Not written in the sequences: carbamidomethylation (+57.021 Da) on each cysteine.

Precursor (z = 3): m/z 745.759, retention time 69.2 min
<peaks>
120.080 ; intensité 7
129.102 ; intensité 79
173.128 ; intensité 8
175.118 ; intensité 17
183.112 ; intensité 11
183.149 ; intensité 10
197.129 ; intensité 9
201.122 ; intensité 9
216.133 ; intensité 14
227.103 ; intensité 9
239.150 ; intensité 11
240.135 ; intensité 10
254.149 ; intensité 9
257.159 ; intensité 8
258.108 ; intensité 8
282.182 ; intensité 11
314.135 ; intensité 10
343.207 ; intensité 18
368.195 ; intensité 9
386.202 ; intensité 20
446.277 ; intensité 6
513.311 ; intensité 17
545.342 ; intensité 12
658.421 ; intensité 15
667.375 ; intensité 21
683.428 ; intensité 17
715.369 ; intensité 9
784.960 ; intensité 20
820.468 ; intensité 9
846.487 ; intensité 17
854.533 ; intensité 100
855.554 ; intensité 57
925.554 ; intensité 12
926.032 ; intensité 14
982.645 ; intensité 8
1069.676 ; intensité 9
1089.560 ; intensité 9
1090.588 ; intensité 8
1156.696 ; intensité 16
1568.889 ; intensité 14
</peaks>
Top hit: KQEPIAPESVSSKPVIVTGLR (99%)
Formula: C99H171N27O31
Intensity explained: 61%
Backbone bonds with an ion: 12 of 20
Organism: Rattus norvegicus
Measured neutral mass: 2234.255 Da
Residues the ladder does not order: K1-Q2, P4-I5, P7-V10, P14-V15, T18-L20
Ions assigned:
<peaks>
120.080 ; intensité 7 = b2-H2O++
129.102 ; intensité 79 = unassigned
173.128 ; intensité 8 = internal-VT-CO
175.118 ; intensité 17 = y1
183.112 ; intensité 11 = internal-VT-H2O
183.149 ; intensité 10 = unassigned
197.129 ; intensité 9 = internal-PV
201.122 ; intensité 9 = internal-VT
216.133 ; intensité 14 = internal-SK
227.103 ; intensité 9 = internal-EP
239.150 ; intensité 11 = b2-H2O
240.135 ; intensité 10 = b2-NH3
254.149 ; intensité 9 = unassigned
257.159 ; intensité 8 = b2
258.108 ; intensité 8 = internal-QE
282.182 ; intensité 11 = internal-PIA
314.135 ; intensité 10 = internal-PES
343.207 ; intensité 18 = unassigned
368.195 ; intensité 9 = b3-H2O
386.202 ; intensité 20 = b3
446.277 ; intensité 6 = y4
513.311 ; intensité 17 = unassigned
545.342 ; intensité 12 = y5
658.421 ; intensité 15 = y6
667.375 ; intensité 21 = b6
683.428 ; intensité 17 = unassigned
715.369 ; intensité 9 = unassigned
784.960 ; intensité 20 = y15++
820.468 ; intensité 9 = y16++
846.487 ; intensité 17 = unassigned
854.533 ; intensité 100 = y8
855.554 ; intensité 57 = unassigned
925.554 ; intensité 12 = y18++
926.032 ; intensité 14 = unassigned
982.645 ; intensité 8 = y9
1069.676 ; intensité 9 = y10
1089.560 ; intensité 9 = unassigned
1090.588 ; intensité 8 = unassigned
1156.696 ; intensité 16 = y11
1568.889 ; intensité 14 = y15
</peaks>

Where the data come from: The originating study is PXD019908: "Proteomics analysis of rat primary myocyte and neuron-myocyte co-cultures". Sample organism: Rattus norvegicus. The enzyme used for digestion was trypsin. Instrument of acquisition: Q Exactive.